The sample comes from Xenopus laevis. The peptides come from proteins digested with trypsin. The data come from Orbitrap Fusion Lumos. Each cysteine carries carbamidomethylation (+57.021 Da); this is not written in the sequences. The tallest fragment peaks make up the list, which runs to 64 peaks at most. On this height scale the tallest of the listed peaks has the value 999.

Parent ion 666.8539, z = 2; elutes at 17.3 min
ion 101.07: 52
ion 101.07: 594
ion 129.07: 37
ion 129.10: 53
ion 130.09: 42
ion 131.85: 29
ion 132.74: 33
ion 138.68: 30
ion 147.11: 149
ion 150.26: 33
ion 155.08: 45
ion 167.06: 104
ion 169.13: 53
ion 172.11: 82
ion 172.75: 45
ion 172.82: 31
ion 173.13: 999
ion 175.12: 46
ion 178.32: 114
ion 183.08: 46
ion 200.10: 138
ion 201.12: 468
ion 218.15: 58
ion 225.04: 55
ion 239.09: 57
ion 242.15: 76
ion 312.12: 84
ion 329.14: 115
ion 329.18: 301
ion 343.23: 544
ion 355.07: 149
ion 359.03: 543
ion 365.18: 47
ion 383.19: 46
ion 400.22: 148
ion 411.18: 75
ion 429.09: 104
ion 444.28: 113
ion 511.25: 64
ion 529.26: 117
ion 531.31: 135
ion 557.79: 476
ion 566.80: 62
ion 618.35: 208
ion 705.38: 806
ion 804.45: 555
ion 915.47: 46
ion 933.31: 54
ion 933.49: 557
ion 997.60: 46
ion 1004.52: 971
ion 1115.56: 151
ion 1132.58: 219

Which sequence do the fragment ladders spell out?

Precursor at m/z 666.8539 and 2+, hence neutral mass 1331.693 Da.

We read the y series from the C-terminus, starting from water plus a proton (19.018):
y1 147.11: +128.09 = K
y3 343.23: +196.12 = a gap (could be P + V, in either order)
y4 444.28: +101.05 = T
y5 531.31: +87.03 = S
y6 618.35: +87.04 = S
y7 705.38: +87.03 = S
y8 804.45: +99.07 = V
y9 933.49: +129.04 = E
y10 1004.52: +71.03 = A
y11 1132.58: +128.06 = Q
Spacing between the final y ion and MH+: 200.12 = a gap (could be L/I + S, or T + V, in either order)

The b ions, taken from the N-terminus, build up from a proton (1.007):
b2 201.12: +200.11 = a gap (could be L/I + S, or T + V, in either order)
b3 329.18: +128.06 = Q
b4 400.22: +71.04 = A
b5 529.26: +129.04 = E

The steps fix <200.11>QAEVSSST<196.12>K, where a mass stands for residues that they leave open.

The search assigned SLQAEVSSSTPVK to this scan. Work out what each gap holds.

200.11: SL, 200.116 by calculation
196.12: PV, 196.121 by calculation
Calculated mass 1331.693 Da; observed 1331.693 Da.

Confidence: near certain
Explained peaks: y1 147.11, y3 343.23, y4 444.28, y5 531.31, y6 618.35, y7 705.38, y8 804.45, y9 933.49, y10 1004.52, y11 1132.58, y11(2+) 566.80, b2 201.12, b3 329.18, b4 400.22, b5 529.26, y1-H2O 129.10, y1-NH3 130.09, y9-H2O 915.47, y11-NH3 1115.56, y11-H2O(2+) 557.79, b4-NH3 383.19, b5-H2O 511.25, a2 173.13, internal QA-CO 172.11, internal QA 200.10, internal LQ 242.15, internal QAE 329.14, immonium Q 101.07